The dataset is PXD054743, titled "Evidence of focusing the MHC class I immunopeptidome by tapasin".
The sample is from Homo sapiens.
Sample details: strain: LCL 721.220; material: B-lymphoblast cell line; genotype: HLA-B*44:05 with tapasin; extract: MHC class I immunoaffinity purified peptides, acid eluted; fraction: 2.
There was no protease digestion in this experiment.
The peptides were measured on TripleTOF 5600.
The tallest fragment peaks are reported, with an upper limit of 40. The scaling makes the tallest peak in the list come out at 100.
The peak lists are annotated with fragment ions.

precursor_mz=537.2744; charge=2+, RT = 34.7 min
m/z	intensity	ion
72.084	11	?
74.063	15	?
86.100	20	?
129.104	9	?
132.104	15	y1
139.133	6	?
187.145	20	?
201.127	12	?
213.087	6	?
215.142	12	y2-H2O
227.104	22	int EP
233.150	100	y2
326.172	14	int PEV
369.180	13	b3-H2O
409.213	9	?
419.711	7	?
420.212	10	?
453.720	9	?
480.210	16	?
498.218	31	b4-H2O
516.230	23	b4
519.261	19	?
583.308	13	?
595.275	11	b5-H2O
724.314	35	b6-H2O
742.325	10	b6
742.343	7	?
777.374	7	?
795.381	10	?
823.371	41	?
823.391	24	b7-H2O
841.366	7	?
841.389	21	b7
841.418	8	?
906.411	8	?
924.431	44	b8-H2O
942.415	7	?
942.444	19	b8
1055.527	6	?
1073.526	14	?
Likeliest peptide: EEKEPEVTI
How sure: almost certain
Error: +5.1 ppm; Share of listed intensity explained: 57%; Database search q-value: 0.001; Source protein: ADP-ribosylation factor GTPase-activating protein 2 (ARFGAP2, Q8N6H7); Species: Homo sapiens; Order taken from the database: E1-E4, P5-E6